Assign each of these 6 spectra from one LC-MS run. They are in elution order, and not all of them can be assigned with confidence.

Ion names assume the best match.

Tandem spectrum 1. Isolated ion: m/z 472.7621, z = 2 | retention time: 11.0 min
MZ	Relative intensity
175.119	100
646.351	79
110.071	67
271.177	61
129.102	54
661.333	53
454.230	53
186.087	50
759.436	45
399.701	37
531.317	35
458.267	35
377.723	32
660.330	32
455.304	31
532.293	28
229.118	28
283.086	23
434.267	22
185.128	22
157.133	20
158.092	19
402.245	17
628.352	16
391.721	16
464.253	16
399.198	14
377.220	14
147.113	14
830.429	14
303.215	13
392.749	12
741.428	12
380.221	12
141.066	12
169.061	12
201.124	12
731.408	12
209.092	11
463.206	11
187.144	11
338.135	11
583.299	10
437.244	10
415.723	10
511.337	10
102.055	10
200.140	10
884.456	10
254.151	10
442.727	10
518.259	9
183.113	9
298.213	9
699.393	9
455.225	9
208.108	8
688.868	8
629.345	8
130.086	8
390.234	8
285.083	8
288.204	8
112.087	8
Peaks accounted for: 147.113 y1+ +K; 303.215 y2+ +R; 646.351 y5+ +DLD; 759.436 y6+ +I; 380.221 y6++; 437.244 y7++ +N; 186.087 b2+ +AN; 129.102 y1-H2O+; 130.086 y1-NH3+; 741.428 y6-H2O+; 169.061 b2-NH3+; 158.092 a2+; 271.177 a3+; 464.253 prec-NH3++; 112.087 imm(R-NH3)
Ranked matches:
#1 ANIDLDRK, probability 99%

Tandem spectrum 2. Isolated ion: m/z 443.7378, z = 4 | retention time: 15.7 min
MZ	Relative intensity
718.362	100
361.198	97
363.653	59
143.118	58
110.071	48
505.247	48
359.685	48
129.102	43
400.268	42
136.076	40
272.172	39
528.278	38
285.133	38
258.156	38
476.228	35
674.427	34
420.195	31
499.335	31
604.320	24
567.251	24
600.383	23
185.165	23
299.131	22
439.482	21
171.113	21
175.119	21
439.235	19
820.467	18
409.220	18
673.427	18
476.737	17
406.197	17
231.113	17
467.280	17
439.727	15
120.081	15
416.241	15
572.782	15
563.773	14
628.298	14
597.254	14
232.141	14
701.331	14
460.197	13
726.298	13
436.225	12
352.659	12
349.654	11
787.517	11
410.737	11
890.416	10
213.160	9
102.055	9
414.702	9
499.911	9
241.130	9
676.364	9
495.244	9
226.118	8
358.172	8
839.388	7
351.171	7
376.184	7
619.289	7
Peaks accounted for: 175.119 y1+ +R; 272.172 y2+ +P; 400.268 y3+ +K; 499.335 y4+ +V; 600.383 y5+ +T; 820.467 y7+ +GY; 410.737 y7++; 467.280 y8++ +L; 361.198 y12++++; 460.197 b3+ +RC[Propionamide]E; 597.254 b4+ +H; 299.131 b4++; 726.298 b5+ +E; 363.653 b5++; 839.388 b6+ +I; 420.195 b6++; 476.737 b7++ +L; 505.247 b8++ +G; 628.298 b10-H2O++; 439.235 prec-H2O++++; 439.482 prec-NH3++++; 102.055 imm(E); 110.071 imm(H); 136.076 imm(Y)
Ranked matches:
#1 RC[Propionamide]EHEILGYTVKPR, probability 70%

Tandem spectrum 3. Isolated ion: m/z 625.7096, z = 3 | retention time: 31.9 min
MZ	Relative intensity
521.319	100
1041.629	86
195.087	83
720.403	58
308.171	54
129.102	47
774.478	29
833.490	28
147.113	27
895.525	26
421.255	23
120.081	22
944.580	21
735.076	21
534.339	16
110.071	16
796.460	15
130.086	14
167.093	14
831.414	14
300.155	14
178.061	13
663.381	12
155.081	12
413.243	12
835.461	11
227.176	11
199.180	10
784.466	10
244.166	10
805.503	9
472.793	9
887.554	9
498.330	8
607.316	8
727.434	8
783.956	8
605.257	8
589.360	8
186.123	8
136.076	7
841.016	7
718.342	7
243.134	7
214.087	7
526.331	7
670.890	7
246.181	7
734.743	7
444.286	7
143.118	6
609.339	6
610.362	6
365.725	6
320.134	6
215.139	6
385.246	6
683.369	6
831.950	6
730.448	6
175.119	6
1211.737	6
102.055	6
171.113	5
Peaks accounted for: 147.113 y1+ +K; 246.181 y2+ +V; 589.360 y5+ +TEL; 774.478 y7+ +GK; 887.554 y8+ +L; 944.580 y9+ +G; 472.793 y9++; 1041.629 y10+ +P; 521.319 y10++; 1211.737 y12+ +GL; 670.890 y13++ +E; 727.434 y14++ +L; 195.087 b2+ +GH; 308.171 b3+ +I; 421.255 b4+ +L; 534.339 b5+ +L; 663.381 b6+ +E; 720.403 b7+ +G; 833.490 b8+ +L; 129.102 y1-H2O+; 130.086 y1-NH3+; 167.093 a2+; 143.118 internal-GL-CO; 155.081 internal-PG; 171.113 internal-GL; 186.123 internal-GK; 199.180 internal-IL-CO; 215.139 internal-LE-CO; 227.176 internal-IL; 243.134 internal-LE; 300.155 internal-LEG; 102.055 imm(E); 110.071 imm(H)
Ranked matches:
#1 GHILLEGLPGLGKTELVK selected as M+1, probability 99%

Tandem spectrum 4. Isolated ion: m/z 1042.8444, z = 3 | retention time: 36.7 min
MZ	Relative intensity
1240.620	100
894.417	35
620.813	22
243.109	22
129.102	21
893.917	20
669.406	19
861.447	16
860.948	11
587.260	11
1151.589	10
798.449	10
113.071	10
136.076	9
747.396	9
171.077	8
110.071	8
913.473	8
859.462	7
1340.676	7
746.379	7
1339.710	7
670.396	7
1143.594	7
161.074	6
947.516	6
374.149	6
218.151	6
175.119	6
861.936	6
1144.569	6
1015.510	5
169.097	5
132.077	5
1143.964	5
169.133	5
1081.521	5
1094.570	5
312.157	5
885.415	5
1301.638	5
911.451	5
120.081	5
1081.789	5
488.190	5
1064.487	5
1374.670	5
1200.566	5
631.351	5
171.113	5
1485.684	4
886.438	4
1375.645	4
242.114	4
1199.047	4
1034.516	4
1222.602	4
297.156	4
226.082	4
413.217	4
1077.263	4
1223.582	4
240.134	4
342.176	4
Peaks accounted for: 175.119 y1+ +R; 669.406 y6+; 798.449 y7+ +E; 913.473 y8+ +D; 1240.620 y11+ +PTE; 620.813 y11++; 243.109 b2+ +NQ; 374.149 b3+ +M; 488.190 b4+ +N; 587.260 b5+ +V; 1064.487 b9+; 893.917 b16++; 1222.602 y11-H2O+; 1223.582 y11-NH3+; 226.082 b2-NH3+; 171.113 internal-GL; 342.176 internal-GLGN; 120.081 imm(F); 136.076 imm(Y); 894.417 b16++ M+1
Ranked matches:
#1 NQMNVYKADFYGLGNAVPTEDEPGNLIR selected as M+1, probability 90%

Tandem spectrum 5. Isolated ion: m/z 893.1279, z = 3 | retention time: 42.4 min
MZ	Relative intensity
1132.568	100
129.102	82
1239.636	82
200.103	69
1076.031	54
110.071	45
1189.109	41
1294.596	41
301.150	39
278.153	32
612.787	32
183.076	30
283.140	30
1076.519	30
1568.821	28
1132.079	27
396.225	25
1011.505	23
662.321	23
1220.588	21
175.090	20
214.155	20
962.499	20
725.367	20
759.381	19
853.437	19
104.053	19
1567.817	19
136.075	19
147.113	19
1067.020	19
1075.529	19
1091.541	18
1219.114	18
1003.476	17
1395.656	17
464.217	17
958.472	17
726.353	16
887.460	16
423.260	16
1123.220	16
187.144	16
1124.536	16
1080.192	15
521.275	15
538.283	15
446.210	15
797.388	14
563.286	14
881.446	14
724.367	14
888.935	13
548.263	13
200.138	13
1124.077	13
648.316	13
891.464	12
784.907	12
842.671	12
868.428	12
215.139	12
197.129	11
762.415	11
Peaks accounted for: 147.113 y1+ +K; 423.260 y3+ +YL; 538.283 y4+ +D; 724.367 y5+ +W; 1568.821 y12+; 784.907 y12++; 853.437 y13++ +H; 1011.505 y16++ +NCV; 1076.031 y17++ +E; 1132.568 y18++ +I; 1189.109 y19++ +I; 1239.636 y20++ +T; 200.103 b2+ +AQ; 301.150 b3+ +T; 129.102 y1-H2O+; 1067.020 y17-H2O++; 183.076 b2-NH3+; 283.140 b3-H2O+; 396.225 b4-H2O+; 1091.541 b10-H2O+; 187.144 internal-TI-CO; 197.129 internal-TI-H2O; 215.139 internal-TI; 110.071 imm(H); 136.075 imm(Y)
Ranked matches:
#1 AQTIIENCVHPDYKN[Deamidated]ILWDYLK, probability 90%

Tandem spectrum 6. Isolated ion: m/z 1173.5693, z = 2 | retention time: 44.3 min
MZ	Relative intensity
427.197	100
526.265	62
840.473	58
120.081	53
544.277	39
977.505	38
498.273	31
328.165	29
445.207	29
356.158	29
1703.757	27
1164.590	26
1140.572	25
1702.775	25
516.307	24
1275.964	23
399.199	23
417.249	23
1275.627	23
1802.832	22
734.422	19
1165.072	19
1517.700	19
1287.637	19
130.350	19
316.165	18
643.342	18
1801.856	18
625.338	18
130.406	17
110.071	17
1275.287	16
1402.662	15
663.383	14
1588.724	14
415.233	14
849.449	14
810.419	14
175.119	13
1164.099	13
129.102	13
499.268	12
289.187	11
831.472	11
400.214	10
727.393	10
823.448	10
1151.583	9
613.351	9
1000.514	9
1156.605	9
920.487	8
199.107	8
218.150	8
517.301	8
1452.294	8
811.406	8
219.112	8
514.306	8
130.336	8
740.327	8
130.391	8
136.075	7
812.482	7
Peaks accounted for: 218.150 y2+ +AK; 289.187 y3+ +A; 417.249 y4+ +Q; 516.307 y5+ +V; 663.383 y6+ +F; 734.422 y7+ +A; 849.449 y8+ +D; 920.487 y9+ +A; 977.505 y10+ +G; 1140.572 y11+ +Y; 1287.637 y12+ +F; 1402.662 y13+ +D; 1517.700 y14+ +D; 1588.724 y15+ +A; 1702.775 y16+ +N; 1801.856 y17+ +V; 445.207 b4+; 544.277 b5+ +V; 643.342 b6+ +V; 129.102 y1-H2O+; 400.214 y4-NH3+; 356.158 b3-H2O+; 427.197 b4-H2O+; 526.265 b5-H2O+; 625.338 b6-H2O+; 810.419 b8-H2O+; 811.406 b8-NH3+; 199.107 a2+; 219.112 internal-FA; 316.165 internal-PFA; 415.233 internal-PFAV; 514.306 internal-PFAVV; 120.081 imm(F); 136.075 imm(Y)
Ranked matches:
#1 EPFAVVNADDFYGADAFVQAAK selected as M+1, probability 90%

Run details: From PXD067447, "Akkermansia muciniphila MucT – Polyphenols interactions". In terms of species, the sample is from Akkermansia muciniphila ATCC BAA-835. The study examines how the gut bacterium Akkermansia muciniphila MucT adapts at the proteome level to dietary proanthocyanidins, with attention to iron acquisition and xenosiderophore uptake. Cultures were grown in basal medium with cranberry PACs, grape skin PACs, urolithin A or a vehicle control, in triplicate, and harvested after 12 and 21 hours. Proteolysis was carried out with trypsin. The peptide ions were fragmented by HCD; the mass spectrometer was Orbitrap Exploris 480.